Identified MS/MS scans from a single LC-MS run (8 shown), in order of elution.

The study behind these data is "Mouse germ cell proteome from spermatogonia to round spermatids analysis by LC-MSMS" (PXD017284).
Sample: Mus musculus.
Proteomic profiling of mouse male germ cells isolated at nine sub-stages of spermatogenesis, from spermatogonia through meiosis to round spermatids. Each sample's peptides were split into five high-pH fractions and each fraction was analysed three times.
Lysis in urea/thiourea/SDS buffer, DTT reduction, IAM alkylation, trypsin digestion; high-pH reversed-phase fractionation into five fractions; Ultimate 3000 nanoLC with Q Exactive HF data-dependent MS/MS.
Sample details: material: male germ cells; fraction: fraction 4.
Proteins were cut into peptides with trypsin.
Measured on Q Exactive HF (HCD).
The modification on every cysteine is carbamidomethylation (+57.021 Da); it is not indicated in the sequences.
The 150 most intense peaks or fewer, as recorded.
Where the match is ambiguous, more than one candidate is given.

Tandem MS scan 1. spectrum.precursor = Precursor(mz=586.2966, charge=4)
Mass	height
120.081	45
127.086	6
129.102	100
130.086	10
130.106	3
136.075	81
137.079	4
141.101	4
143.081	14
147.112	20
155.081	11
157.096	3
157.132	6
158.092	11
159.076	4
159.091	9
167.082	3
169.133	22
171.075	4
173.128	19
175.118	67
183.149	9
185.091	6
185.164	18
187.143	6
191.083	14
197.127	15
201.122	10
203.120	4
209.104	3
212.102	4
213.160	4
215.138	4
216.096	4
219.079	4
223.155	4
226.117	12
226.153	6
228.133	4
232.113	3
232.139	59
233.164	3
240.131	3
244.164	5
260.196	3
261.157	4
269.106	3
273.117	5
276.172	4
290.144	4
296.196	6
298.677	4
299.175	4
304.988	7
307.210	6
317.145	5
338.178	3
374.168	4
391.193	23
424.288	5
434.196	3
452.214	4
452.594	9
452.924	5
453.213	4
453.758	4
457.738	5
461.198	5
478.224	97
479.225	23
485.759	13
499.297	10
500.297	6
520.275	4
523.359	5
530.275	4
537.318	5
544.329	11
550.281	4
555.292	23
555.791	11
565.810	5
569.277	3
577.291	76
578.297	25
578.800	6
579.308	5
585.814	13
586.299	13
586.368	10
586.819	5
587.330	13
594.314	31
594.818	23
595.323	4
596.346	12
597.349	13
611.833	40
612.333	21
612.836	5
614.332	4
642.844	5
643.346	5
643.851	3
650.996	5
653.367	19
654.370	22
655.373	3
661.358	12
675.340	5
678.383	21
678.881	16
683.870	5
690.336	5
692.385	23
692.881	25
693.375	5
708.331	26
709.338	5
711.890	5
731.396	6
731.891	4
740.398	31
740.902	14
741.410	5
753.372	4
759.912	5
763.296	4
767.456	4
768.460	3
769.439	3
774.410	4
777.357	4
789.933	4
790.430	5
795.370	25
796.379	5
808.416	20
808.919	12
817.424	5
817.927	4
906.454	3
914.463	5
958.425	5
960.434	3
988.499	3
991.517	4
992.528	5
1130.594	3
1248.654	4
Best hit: KPVVVFHAHDGPVYSMVSTDR as its M+1 isotope
Confidence in the match: almost certain, 99%
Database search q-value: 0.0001
Protein's organism: Mus musculus
Assigned peaks: Imm-F at 120.081, GP-28 internal at 127.086, Imm-Y at 136.075, Imm-Y 13C at 137.079, GP internal at 155.081, y1-17 at 158.092, PV-28 internal at 169.133, y1 at 175.118, SM-28 internal at 191.083, PV internal at 197.127, HA internal at 209.104, SM internal at 219.079, b2 at 226.153, y2-17 at 273.117, y2 at 290.144, PVV internal at 296.196, b3-18 at 307.210, y3-17 at 374.168, y3 at 391.193, b4 at 424.288, y4-17 at 461.198, y4 at 478.224, y4 13C at 479.225, b5 at 523.359, b10^2 at 565.810, y5 at 577.291, y5 13C at 578.297, b11^2 at 594.314, b11^2 13C at 594.818, b11^2 13C2 at 595.323, b12^2 at 642.844, b12^2 13C at 643.346, b12^2 13C2 at 643.851, b18^3 at 650.996, b13-17^2 at 683.870, y6 at 708.331, y6 13C at 709.338, y7-18 at 777.357, y7 at 795.370, y7 13C at 796.379, b15-18^2 at 808.416, b15-18^2 13C at 808.919, b15^2 at 817.424, b15^2 13C at 817.927, y8 at 958.425

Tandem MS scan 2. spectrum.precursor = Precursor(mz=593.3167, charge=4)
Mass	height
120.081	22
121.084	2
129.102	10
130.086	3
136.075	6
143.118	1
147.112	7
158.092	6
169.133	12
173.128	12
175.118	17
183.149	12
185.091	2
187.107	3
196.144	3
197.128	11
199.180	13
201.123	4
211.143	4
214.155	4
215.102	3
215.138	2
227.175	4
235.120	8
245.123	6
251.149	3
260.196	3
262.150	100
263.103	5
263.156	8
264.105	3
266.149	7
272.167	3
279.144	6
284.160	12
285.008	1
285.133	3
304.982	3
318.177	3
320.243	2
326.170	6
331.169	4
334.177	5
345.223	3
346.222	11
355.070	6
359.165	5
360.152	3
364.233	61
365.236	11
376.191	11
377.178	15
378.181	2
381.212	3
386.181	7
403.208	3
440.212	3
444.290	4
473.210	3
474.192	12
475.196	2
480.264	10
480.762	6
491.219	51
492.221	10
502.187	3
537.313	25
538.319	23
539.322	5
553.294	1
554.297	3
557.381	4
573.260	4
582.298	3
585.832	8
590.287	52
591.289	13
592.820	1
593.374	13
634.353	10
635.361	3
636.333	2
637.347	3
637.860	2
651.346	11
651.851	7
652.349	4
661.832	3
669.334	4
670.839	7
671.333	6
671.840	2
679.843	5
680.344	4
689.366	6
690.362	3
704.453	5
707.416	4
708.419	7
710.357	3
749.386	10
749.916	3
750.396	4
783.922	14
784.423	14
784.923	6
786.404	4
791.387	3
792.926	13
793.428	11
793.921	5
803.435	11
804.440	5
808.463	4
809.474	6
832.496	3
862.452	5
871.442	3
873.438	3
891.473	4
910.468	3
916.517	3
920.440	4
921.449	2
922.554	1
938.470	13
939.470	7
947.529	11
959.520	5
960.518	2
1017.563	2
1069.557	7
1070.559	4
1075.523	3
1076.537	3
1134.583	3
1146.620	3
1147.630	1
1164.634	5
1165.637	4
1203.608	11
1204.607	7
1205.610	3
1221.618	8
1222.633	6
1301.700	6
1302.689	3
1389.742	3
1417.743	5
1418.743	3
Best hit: LIHPIDNITFHPVSPVVNN[+0.9840]SR
Confidence in the match: almost certain, 98%
Error: -4.8 ppm
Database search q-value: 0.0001
Protein's organism: Mus musculus
Assigned peaks: Imm-F at 120.081, Imm-F 13C at 121.084, y1-17 at 158.092, PV-28 internal at 169.133, y1 at 175.118, PI-28 internal at 183.149, SP internal at 185.091, VS internal at 187.107, PV internal at 197.128, a2 at 199.180, PI internal at 211.143, IT internal at 215.138, b2 at 227.175, HP internal at 235.120, y2-17 at 245.123, IH internal at 251.149, y2 at 262.150, y2 13C at 263.156, PVS-18 internal at 266.149, PVS internal at 284.160, FH internal at 285.133, PID internal at 326.170, b3-18 at 346.222, y3-18 at 359.165, y3-17 at 360.152, b3 at 364.233, b3 13C at 365.236, y3 at 377.178, y3 13C at 378.181, PVSP internal at 381.212, TFH internal at 386.181, PIDN internal at 440.212, y4-18 at 473.210, y4-17 at 474.192, y4-17 13C at 475.196, y4 at 491.219, y4 13C at 492.221, PIDNI internal at 553.294, y5-17 at 573.260, y5 at 590.287, y5 13C at 591.289, b11^2 at 651.346, b11^2 13C at 651.851, b11^2 13C2 at 652.349, b14-18^2 at 783.922, b14-18^2 13C at 784.423, b14-18^2 13C2 at 784.923, y7 at 786.404, b14^2 at 792.926, b14^2 13C at 793.428, b7 at 803.435, b7 13C at 804.440, y8 at 873.438, b8 at 916.517, b9 at 1017.563, y10 at 1069.557, y10 13C at 1070.559, b10-18 at 1146.620, b10-18 13C at 1147.630, b10 at 1164.634, b10 13C at 1165.637, b11 at 1301.700

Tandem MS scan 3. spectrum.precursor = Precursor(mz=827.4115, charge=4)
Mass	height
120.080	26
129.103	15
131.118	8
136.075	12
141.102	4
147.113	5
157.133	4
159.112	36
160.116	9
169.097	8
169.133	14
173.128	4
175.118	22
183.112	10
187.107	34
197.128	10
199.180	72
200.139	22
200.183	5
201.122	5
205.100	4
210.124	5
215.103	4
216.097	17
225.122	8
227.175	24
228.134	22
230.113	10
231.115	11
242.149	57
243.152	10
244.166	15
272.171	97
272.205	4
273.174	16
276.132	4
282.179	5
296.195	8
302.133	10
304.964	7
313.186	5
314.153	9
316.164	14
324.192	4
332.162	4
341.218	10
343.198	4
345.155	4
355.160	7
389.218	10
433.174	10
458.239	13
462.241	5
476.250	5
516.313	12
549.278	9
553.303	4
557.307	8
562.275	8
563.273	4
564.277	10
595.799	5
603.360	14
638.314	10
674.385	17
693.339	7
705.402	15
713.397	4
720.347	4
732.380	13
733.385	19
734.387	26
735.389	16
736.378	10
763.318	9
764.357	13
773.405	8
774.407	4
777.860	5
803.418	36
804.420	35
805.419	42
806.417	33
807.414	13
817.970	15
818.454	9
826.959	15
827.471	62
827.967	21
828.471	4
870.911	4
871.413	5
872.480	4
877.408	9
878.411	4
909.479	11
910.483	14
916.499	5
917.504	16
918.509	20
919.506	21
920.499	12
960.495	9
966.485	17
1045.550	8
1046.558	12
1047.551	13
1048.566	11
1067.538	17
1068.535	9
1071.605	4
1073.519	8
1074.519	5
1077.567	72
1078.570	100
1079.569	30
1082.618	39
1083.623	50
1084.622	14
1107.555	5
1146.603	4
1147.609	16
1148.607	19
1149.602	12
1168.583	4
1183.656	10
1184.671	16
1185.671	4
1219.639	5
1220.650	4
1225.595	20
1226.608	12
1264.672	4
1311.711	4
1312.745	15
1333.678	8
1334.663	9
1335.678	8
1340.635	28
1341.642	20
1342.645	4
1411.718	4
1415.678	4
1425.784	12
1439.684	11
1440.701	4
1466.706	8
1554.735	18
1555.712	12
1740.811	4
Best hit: LLSQSGPVHAPVFTMSVDVDGTTYEASGPSKK as its M+1 isotope
Confidence in the match: highly likely, 90%
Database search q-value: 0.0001
Protein's organism: Mus musculus
Assigned peaks: Imm-F at 120.080, y1-18 at 129.103, Imm-Y at 136.075, y1 at 147.113, a2 at 199.180, a2 13C at 200.183, ASG internal at 216.097, b2 at 227.175, b3-18 at 296.195, SVD internal at 302.133, PSK internal at 313.186, MSVD internal at 433.174, y5 at 516.313, y7 at 674.385, y14^2 at 720.347, y15^2 at 777.860, y8 at 803.418, y8 13C at 804.420, y17^2 at 870.911, y17^2 13C at 871.413, b9 at 919.506, y9 at 966.485, y10 at 1067.538, y10 13C at 1068.535, y11 at 1168.583, y12 at 1225.595, y12 13C at 1226.608, y13 at 1340.635, y13 13C at 1341.642, y13 13C2 at 1342.645, b28-17^2 at 1415.678, y14 at 1439.684, y15 at 1554.735, y17 at 1740.811

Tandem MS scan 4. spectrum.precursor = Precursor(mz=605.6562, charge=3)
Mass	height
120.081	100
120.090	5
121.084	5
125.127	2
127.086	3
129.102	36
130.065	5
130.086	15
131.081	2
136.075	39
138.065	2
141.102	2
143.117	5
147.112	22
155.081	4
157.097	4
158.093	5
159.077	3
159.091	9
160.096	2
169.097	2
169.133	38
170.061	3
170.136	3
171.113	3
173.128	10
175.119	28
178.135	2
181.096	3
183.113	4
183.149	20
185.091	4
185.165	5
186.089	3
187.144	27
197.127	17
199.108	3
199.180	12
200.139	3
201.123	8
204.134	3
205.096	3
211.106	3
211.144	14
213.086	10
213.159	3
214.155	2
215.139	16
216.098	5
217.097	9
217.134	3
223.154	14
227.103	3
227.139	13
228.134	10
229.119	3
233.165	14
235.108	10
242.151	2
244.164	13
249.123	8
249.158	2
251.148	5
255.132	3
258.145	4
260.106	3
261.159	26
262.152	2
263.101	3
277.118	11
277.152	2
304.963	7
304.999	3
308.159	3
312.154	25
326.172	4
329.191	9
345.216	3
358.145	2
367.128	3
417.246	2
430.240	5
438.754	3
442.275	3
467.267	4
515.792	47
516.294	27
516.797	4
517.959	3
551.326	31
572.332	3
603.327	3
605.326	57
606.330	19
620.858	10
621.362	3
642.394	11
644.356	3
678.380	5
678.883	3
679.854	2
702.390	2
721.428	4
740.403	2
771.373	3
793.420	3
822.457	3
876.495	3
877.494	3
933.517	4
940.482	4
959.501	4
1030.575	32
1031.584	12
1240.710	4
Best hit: FDPVDPLPGPHSLLPGR as its M+1 isotope
Confidence in the match: almost certain, 99%
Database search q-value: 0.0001
Protein's organism: Mus musculus
Assigned peaks: Imm-F at 120.081, Imm-F 13C at 121.084, y1-17 at 158.093, y1 at 175.119, a2 at 235.108, b2 at 263.101, DPV internal at 312.154, DPL internal at 326.172, y3 at 329.191, y8-17^2 at 430.240, y8^2 at 438.754, y4 at 442.275, y9^2 at 467.267, y10^2 at 515.792, y10^2 13C at 516.294, y10^2 13C2 at 516.797, y15^3 at 517.959, y11^2 at 572.332, precursor^3 at 605.326, y12^2 at 620.858, y12^2 13C at 621.362, y6 at 642.394, y13^2 at 678.380, y13^2 13C at 678.883, y8 at 876.495, y8 13C at 877.494, y9 at 933.517, y10 at 1030.575, y10 13C at 1031.584, y12 at 1240.710

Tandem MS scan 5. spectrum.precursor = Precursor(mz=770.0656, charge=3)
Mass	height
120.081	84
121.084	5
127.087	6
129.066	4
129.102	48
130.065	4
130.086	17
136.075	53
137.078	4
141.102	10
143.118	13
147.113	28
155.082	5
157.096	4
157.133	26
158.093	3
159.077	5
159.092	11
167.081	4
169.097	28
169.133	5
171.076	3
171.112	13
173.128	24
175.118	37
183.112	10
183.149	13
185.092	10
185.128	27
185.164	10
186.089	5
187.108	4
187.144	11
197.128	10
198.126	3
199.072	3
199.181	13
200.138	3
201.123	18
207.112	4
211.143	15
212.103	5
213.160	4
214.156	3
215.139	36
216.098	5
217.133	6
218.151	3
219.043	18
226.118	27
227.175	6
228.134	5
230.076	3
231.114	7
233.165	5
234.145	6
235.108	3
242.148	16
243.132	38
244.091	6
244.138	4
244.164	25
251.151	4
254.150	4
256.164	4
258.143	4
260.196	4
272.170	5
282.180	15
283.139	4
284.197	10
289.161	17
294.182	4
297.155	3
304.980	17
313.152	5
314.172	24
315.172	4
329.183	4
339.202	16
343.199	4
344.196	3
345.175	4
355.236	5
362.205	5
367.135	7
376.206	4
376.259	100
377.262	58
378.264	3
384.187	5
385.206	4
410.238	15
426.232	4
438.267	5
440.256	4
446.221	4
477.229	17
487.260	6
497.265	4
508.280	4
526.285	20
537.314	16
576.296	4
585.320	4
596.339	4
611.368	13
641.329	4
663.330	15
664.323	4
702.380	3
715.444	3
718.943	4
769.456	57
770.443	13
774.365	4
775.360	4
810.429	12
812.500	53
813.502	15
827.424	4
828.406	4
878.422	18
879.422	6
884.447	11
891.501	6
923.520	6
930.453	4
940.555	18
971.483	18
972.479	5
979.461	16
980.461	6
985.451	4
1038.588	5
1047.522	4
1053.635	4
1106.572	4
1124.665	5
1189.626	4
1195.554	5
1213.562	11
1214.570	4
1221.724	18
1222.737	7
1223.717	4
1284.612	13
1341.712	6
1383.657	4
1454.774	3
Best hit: LEALASPQIVASFTSQSVDQSK as its M+2 isotope
Confidence in the match: almost certain, 99%
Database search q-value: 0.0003
Protein's organism: Mus musculus
Assigned peaks: Imm-F at 120.081, Imm-F 13C at 121.084, y1-18 at 129.102, y1-17 at 130.086, y1 at 147.113, a2 at 215.139, y2 at 234.145, b2 at 243.132, b2 13C at 244.138, ALA internal at 256.164, VAS internal at 258.143, IVA internal at 284.197, SPQ internal at 313.152, b3 at 314.172, b3 13C at 315.172, PQI internal at 339.202, ALAS internal at 343.199, y3-18 at 344.196, y3-17 at 345.175, y3 at 362.205, ASPQ internal at 384.187, EALA internal at 385.206, SPQI internal at 426.232, PQIV internal at 438.267, y4 at 477.229, y5 at 576.296, b6 at 585.320, PQIVAS internal at 596.339, y6 at 663.330, y7-17 at 774.365, b8 at 810.429, y8 at 878.422, y8 13C at 879.422, b9 at 923.520, y9 at 979.461, y9 13C at 980.461, y11-18 at 1195.554, y11 at 1213.562, y11 13C at 1214.570, y12 at 1284.612, y13 at 1383.657

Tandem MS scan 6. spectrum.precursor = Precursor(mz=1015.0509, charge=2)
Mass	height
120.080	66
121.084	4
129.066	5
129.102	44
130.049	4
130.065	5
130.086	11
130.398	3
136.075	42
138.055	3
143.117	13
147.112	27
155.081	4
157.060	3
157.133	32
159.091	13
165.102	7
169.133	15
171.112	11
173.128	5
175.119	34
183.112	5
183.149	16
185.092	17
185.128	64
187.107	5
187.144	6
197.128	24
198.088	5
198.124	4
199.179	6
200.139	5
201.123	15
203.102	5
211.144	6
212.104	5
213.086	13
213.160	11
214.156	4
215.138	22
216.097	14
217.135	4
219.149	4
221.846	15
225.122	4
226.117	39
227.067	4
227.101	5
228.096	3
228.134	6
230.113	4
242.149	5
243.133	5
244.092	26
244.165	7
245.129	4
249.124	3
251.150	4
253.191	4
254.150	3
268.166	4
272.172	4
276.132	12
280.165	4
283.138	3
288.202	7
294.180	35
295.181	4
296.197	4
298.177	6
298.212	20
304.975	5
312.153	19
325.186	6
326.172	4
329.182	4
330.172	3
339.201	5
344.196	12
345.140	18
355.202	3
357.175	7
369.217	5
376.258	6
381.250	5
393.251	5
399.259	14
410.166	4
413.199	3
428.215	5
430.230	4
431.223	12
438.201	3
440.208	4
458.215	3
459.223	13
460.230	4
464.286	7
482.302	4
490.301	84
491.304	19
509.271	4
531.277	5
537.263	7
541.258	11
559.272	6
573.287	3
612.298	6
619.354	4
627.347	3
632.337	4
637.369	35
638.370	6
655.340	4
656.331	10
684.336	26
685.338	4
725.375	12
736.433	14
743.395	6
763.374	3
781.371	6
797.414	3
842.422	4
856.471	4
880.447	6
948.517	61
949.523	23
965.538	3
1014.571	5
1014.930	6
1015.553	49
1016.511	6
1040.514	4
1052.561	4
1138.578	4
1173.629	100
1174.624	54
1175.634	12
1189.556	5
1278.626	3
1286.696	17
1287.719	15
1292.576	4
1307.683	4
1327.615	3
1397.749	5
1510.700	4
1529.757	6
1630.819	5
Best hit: ALLTTN[+0.9840]QLPQPDVFPVFK
Confidence in the match: highly likely, 90%
Next best: ALLTTNQ[+0.9840]LPQPDVFPVFK, less likely, 5%
Error: -2.9 ppm
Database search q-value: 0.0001
Protein's organism: Mus musculus
Assigned peaks (top candidate): Imm-F at 120.080, Imm-F 13C at 121.084, y1-18 at 129.102, y1-17 at 130.086, y1 at 147.112, a2 at 157.133, PV-28 internal at 169.133, LP-28 internal at 183.149, PD-28 internal at 185.092, b2 at 185.128, LT-28 internal at 187.144, PV internal at 197.128, PQ-28 internal at 198.124, TT internal at 203.102, LP internal at 211.144, PD internal at 213.086, QL-28 internal at 214.156, LT internal at 215.138, N[+0.9840]Q-28 internal at 216.097, PQ internal at 226.117, QL internal at 242.149, N[+0.9840]Q internal at 244.092, FP internal at 245.129, y2 at 294.180, y2 13C at 295.181, b3 at 298.212, PDV internal at 312.153, QLP internal at 339.201, VFP internal at 344.196, TN[+0.9840]Q internal at 345.140, N[+0.9840]QL internal at 357.175, b4-18 at 381.250, y3 at 393.251, b4 at 399.259, PQPD internal at 438.201, PDVF internal at 459.223, PDVF internal 13C at 460.230, y4 at 490.301, y4 13C at 491.304, PQPDV internal at 537.263, y5 at 637.369, y5 13C at 638.370, PDVFPV internal at 655.340, PQPDVF internal at 684.336, PQPDVF internal 13C at 685.338, b7-18 at 725.375, y6 at 736.433, b7 at 743.395, b8 at 856.471, y8 at 948.517, y8 13C at 949.523, y10 at 1173.629, y10 13C at 1174.624, y10 13C2 at 1175.634, y12-17 at 1397.749

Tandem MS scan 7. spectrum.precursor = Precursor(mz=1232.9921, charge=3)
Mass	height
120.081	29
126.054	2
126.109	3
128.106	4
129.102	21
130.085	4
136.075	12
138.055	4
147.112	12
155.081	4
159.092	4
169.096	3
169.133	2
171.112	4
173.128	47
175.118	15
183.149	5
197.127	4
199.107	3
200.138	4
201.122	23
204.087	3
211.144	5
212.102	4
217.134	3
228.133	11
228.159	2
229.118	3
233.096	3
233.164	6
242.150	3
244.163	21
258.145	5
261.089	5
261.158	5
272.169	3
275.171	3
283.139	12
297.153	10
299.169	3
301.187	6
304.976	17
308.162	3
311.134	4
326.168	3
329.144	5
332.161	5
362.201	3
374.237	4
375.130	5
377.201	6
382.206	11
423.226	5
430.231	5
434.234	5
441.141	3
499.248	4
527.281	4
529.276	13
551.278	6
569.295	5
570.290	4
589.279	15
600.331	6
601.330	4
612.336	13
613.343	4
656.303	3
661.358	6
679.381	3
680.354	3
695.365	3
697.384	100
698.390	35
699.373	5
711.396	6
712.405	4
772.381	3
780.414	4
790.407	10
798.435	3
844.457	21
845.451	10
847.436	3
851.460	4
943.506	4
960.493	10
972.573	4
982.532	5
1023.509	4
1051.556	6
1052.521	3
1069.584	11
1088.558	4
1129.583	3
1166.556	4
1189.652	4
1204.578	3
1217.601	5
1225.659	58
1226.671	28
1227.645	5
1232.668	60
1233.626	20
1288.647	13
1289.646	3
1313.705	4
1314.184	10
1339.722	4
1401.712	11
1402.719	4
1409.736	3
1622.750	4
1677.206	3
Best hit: ALEGAGLVSALSPPAPAQVEGIQEALPGQVFPPEVQK as its M+2 isotope
Confidence in the match: highly likely, 85%
Next best: something unlisted, less likely, 15%
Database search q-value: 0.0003
Protein's organism: Mus musculus
Assigned peaks: Imm-F at 120.081, y1-18 at 129.102, y1-17 at 130.085, y1 at 147.112, AGL internal at 242.150, y2-17 at 258.145, y2 at 275.171, PGQ internal at 283.139, PAQ internal at 297.153, AQV internal at 299.169, QEA-18 internal at 311.134, PEV internal at 326.168, QEA internal at 329.144, y3 at 374.237, PGQV internal at 382.206, b6 at 499.248, y9-18^2 at 527.281, PGQVF internal at 529.276, PPEVQ internal at 551.278, y5 at 600.331, y5 13C at 601.330, b7 at 612.336, b7 13C at 613.343, y12-17^2 at 661.358, y6-18 at 679.381, y6-17 at 680.354, y6 at 697.384, y6 13C at 698.390, b8 at 711.396, b8 13C at 712.405, b9-18 at 780.414, b9 at 798.435, y7 at 844.457, b10-18 at 851.460, y8 at 943.506, b12-18 at 1051.556, b12 at 1069.584, y20-17^2 at 1088.558, y11 at 1225.659, y11 13C at 1226.671, y25^2 at 1313.705

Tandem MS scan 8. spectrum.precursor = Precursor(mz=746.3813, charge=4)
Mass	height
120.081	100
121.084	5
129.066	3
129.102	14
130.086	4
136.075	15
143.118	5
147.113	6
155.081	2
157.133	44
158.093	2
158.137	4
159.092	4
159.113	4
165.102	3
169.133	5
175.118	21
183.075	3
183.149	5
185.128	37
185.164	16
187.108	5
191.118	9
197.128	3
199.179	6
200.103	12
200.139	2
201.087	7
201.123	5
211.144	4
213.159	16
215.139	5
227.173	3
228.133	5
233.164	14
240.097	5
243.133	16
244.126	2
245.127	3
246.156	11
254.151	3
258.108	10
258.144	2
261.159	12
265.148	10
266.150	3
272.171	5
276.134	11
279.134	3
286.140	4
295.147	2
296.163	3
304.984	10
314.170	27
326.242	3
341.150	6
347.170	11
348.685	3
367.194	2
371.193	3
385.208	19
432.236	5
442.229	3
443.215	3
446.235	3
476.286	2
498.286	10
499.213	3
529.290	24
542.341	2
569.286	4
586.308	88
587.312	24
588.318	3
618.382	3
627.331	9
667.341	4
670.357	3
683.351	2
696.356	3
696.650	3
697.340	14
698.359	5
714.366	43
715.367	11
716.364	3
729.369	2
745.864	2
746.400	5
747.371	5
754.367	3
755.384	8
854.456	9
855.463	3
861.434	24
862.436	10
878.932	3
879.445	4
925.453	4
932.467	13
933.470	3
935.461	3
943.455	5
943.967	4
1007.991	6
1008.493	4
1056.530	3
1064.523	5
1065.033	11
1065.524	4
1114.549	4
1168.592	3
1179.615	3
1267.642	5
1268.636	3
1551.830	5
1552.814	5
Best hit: ALEALEQVLEEAVRPGADSAAFQGPWAR as its M+1 isotope
Confidence in the match: almost certain, 99%
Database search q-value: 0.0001
Protein's organism: Mus musculus
Assigned peaks: Imm-F at 120.081, Imm-F 13C at 121.084, GA internal at 129.066, PG internal at 155.081, a2 at 157.133, y1-17 at 158.093, a2 13C at 158.137, Imm-W at 159.092, y1 at 175.118, EA-18 internal at 183.075, b2 at 185.128, VL-28 internal at 185.164, QV-28 internal at 200.139, EA internal at 201.087, VL internal at 213.159, LE-28 internal at 215.139, QV internal at 228.133, EQ-18 internal at 240.097, LE internal at 243.133, y2 at 246.156, EQ internal at 258.108, y4^2 at 265.148, FQ internal at 276.134, b3-18 at 296.163, b3 at 314.170, AFQ internal at 347.170, b4-18 at 367.194, LEQ internal at 371.193, b4 at 385.208, y3 at 432.236, ALEQ internal at 442.229, EALE internal at 443.215, b5 at 498.286, PGADSA internal at 499.213, y4 at 529.290, y5-17 at 569.286, y5 at 586.308, y5 13C at 587.312, y5 13C2 at 588.318, b6 at 627.331, y6-17 at 697.340, y6 at 714.366, y6 13C at 715.367, y6 13C2 at 716.364, b7 at 755.384, b8 at 854.456, b8 13C at 855.463, y7 at 861.434, y7 13C at 862.436, y17^2 at 878.932, y8 at 932.467, y8 13C at 933.470, y18^2 at 943.455, y19^2 at 1007.991, y19^2 13C at 1008.493, y20^2 at 1064.523, y20^2 13C at 1065.033, b14 at 1551.830